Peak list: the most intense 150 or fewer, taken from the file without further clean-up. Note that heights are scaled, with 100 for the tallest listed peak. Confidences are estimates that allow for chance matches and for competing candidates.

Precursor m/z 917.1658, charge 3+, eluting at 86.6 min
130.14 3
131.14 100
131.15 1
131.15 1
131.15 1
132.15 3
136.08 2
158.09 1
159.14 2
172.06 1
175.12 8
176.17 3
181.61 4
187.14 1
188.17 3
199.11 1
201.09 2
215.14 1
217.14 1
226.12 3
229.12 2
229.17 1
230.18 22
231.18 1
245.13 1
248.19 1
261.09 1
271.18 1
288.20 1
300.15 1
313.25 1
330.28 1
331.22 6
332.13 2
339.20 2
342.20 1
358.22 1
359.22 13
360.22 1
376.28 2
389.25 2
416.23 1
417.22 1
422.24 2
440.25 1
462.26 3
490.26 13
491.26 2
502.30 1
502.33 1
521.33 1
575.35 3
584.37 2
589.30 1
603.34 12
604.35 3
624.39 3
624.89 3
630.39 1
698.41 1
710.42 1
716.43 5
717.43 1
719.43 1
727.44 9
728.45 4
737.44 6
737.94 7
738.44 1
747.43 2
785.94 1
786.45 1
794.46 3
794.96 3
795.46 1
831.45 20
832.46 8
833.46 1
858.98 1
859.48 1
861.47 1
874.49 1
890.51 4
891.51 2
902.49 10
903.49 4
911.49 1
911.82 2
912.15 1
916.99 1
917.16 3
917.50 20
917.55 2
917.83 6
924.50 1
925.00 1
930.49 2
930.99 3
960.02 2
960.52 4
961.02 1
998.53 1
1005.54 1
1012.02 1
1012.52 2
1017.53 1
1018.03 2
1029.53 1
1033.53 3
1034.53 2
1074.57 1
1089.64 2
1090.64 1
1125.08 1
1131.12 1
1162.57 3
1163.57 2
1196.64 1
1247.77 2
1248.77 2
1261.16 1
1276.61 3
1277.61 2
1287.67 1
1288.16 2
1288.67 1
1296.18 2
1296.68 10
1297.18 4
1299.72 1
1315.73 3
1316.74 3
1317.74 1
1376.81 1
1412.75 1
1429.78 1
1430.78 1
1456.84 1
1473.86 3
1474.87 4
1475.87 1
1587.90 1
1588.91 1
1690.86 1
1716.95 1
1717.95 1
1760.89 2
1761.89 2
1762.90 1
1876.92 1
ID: (tmt)-EMLLDAMENPEK(tmt)YPQLTIR
Match probability: 0.99
Molecular formula: C116[13C]8H203N27[15N]2O36S2
Precursor error: +5.8 ppm
Matched intensity: 73%
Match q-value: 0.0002
Species: Escherichia coli
Stretches of unproven order: none
Explained peaks: 175.12 (y1), 288.20 (y2), 389.25 (y3), 502.33 (y4), 630.39 (y5), 727.44 (y6), 890.51 (y7), 1247.77 (y8), 624.39 (y8++), 1376.81 (y9), 1473.86 (y10), 737.44 (y10++), 1587.90 (y11), 794.46 (y11++), 1716.95 (y12), 858.98 (y12++), 924.50 (y13++), 960.02 (y14++), 1017.53 (y15++), 359.22 (b1), 490.26 (b2), 603.34 (b3), 716.43 (b4), 831.45 (b5), 902.49 (b6), 1033.53 (b7), 1162.57 (b8), 1276.61 (b9), 930.49 (b12++), 1012.02 (b13++), 158.09 (y1-NH3), 271.18 (y2-NH3), 710.42 (y6-NH3), 1456.84 (y10-NH3), 785.94 (y11-NH3++), 698.41 (b4-H2O), 331.22 (a1), 462.26 (a2), 575.35 (a3), 874.49 (a6), 1005.54 (a7), 911.49 (precursor-NH3+++), 917.16 (precursor+++), 187.14 (LT-CO internal), 215.14 (LT internal), 217.14 (ML-CO internal), 226.12 (PQ internal), 229.12 (LD internal), 245.13 (ML internal), 261.09 (ME internal), 300.15 (LDA internal), 332.13 (AME internal), 339.20 (PQL internal), 342.20 (LLD internal), 358.22 (MLL internal), 440.25 (PQLT internal), 584.37 (PEK(tmt) internal), 747.43 (PEK(tmt)Y internal), 136.08 (Y immonium), 130.14 (reporter ion), 131.14 (reporter ion), 131.15 (reporter ion), 131.15 (reporter ion), 131.15 (reporter ion), 360.22 (b1 M+1), 491.26 (b2 M+1), 604.35 (b3 M+1), 624.89 (y8++ M+1), 717.43 (b4 M+1), 728.45 (y6 M+1), 737.94 (y10++ M+1), 738.44 (y10++ M+2), 786.45 (y11-NH3++ M+1), 794.96 (y11++ M+1), 795.46 (y11++ M+2), 832.46 (b5 M+1), 833.46 (b5 M+2), 859.48 (y12++ M+1), 891.51 (y7 M+1), 903.49 (b6 M+1), 911.82 (precursor-NH3+++ M+1), 912.15 (precursor-NH3+++ M+2), 925.00 (y13++ M+1), 930.99 (b12++ M+1), 960.52 (y14++ M+1), 961.02 (y14++ M+2), 1012.52 (b13++ M+1), 1018.03 (y15++ M+1), 1034.53 (b7 M+1), 1163.57 (b8 M+1), 1248.77 (y8 M+1), 1277.61 (b9 M+1), 1474.87 (y10 M+1), 1475.87 (y10 M+2), 1588.91 (y11 M+1), 1717.95 (y12 M+1)

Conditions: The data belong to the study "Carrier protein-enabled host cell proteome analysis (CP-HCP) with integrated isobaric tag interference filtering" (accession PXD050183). This sample is of Escherichia coli origin. DH5-alpha E. coli grown in LB, lysed, trypsin-digested, TMT-labelled and multiplexed with varying carrier proteome and BSA; analysed on Orbitrap Fusion by data-dependent MS2 or SPS-MS3 with real-time search. Proteins were cut into peptides with trypsin. The instrument was Orbitrap Fusion, and the fragmentation method was HCD.